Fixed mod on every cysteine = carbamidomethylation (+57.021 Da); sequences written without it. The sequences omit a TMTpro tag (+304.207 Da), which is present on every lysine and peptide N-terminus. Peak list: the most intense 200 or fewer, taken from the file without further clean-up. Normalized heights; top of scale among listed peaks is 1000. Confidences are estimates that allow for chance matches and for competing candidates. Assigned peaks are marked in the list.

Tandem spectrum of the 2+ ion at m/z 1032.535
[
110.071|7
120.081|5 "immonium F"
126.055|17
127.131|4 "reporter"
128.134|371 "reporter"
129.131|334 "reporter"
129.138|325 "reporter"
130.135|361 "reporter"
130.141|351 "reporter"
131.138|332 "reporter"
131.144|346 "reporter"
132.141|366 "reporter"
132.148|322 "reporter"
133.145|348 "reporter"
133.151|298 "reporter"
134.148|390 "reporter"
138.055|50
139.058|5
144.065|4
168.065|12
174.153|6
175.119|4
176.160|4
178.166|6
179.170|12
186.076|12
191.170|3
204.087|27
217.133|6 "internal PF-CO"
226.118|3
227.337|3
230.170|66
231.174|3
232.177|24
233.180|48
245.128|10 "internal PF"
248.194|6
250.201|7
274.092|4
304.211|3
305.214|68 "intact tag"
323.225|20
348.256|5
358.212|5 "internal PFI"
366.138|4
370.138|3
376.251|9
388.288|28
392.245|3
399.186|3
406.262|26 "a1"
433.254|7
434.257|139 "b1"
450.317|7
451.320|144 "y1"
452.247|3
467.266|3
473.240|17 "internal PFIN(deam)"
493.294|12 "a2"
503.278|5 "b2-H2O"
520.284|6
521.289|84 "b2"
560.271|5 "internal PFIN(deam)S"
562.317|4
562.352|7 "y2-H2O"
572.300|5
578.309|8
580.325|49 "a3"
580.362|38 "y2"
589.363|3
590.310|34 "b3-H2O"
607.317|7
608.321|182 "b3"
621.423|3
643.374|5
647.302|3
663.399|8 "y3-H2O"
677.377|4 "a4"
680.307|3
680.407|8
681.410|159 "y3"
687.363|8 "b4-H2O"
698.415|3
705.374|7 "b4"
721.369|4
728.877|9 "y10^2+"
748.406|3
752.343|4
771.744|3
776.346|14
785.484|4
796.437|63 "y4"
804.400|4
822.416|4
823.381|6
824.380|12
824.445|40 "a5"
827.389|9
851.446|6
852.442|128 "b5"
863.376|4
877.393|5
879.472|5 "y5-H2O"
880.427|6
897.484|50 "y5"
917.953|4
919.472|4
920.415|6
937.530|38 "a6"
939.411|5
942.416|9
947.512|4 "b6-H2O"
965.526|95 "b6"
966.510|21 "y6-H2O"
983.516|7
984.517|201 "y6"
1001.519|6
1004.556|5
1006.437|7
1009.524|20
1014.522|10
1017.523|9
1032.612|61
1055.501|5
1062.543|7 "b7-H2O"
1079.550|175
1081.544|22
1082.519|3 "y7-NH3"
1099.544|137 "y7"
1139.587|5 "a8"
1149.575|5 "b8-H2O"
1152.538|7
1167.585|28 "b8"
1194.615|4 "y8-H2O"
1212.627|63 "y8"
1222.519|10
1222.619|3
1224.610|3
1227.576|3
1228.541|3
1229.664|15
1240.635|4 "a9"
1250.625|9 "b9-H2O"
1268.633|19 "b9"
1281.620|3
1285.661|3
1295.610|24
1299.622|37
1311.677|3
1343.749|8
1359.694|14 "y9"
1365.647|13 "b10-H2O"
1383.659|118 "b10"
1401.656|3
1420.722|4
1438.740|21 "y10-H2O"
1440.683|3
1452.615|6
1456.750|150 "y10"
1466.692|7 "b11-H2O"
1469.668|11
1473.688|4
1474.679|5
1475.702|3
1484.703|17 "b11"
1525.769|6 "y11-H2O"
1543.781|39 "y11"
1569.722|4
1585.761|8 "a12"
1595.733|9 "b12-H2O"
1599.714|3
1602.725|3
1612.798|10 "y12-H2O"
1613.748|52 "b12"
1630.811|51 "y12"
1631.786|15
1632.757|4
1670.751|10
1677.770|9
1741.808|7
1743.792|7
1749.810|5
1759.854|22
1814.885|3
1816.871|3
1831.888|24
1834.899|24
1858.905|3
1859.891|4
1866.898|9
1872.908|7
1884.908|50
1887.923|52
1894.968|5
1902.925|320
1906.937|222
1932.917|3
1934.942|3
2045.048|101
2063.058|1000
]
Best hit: ESSPFIN(deam)STDTEK (firm)
Mods: deamidation on N7
Formula: C77[13C]14H144N16[15N]4O33
Theoretical neutral mass: 2063.0556 Da
Intensity explained: 69%
Backbone bonds with an ion: 12 of 12
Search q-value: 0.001
Protein match: Solute carrier family 12 member 5 (Slc12a5, Q63633)
Taxon: Rattus norvegicus

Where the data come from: Derived from Rattus norvegicus. Sample details: material: hippocampus; time: aged (70 weeks old at start); tmt mix: ethanol gavage and water gavage rats; fraction: 15. The peptides come from proteins digested with trypsin. Acquisition instrument: Q Exactive HF.